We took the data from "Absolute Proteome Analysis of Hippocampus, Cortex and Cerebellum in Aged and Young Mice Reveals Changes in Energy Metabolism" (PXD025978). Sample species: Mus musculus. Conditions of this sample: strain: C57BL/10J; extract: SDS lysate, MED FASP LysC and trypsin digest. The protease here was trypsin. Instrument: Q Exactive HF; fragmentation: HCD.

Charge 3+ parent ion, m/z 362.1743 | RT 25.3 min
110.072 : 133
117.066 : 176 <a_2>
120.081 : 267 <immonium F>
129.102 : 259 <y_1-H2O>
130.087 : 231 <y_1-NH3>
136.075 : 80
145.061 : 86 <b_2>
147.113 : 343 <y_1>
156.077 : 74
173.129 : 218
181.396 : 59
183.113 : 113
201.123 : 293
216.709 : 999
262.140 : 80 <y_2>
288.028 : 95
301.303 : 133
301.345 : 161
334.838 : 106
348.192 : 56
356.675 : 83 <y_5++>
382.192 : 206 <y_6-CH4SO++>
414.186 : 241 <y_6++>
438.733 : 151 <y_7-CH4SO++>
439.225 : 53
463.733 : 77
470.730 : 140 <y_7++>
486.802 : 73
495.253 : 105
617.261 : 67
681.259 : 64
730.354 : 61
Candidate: GSIDRM[Oxidation]FDK 99%
Modified residues: oxidation on M6 | Precursor mass error: -0.8 ppm | Intensity explained: 43% | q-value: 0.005 | Protein match: AP-3 complex subunit delta-1 (Ap3d1, O54774) | Location: 8-16 | Observed mass: 1083.501 Da